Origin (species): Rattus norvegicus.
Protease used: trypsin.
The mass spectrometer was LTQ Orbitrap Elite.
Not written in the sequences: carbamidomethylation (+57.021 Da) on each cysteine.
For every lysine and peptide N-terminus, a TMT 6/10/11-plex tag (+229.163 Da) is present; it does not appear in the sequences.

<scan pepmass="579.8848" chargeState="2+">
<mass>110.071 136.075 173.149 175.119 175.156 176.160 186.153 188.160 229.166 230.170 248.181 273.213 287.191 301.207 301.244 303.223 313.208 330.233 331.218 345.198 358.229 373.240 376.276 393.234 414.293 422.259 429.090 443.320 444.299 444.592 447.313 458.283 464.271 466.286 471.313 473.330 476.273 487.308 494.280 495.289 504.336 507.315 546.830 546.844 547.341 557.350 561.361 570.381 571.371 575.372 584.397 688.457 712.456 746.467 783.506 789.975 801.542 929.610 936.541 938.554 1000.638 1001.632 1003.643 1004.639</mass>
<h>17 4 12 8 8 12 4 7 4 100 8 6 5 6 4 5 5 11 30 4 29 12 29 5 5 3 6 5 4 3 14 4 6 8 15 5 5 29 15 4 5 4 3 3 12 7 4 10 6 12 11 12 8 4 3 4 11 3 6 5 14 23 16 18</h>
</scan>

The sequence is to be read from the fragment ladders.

Precursor record: m/z 579.8848 | charge 2+ | neutral mass 1157.755 Da.

y series read C-terminus first; origin at water plus a proton (19.018):
y1 376.276: +357.258 = K(+229.16)
y2 447.313: +71.037 = A
y3 575.372: +128.059 = Q
y4 688.457: +113.085 = L/I
y5 801.542: +113.085 = L/I
MH+ minus the last y ion: 357.22 = a gap that could be Q, or A + G, after taking off the terminal +229.16

Reading the b ions from the N-terminus, with a proton (1.007) as the start:
b1 287.191: +286.184 = G with the terminal +229.16
b2 358.229: +71.038 = A
b3 471.313: +113.084 = L/I
b4 584.397: +113.084 = L/I
b5 712.456: +128.059 = Q
How far from the last b ion to MH+ minus water? 428.30 = a gap that could be A + K(+229.16)

The sequence assigned to this spectrum is GALLQAK, and its computed mass is 1157.754 Da. The masses do not tell L from I, so that choice is not read from the ladders.

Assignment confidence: 99%
Ions assigned: y1 = 376.276 | y2 = 447.313 | y3 = 575.372 | y4 = 688.457 | y5 = 801.542 | b1 = 287.191 | b2 = 358.229 | b3 = 471.313 | b4 = 584.397 | b5 = 712.456 | a2 = 330.233 | a3 = 443.320 | parent-NH3^2 = 571.371 | tag ion = 230.170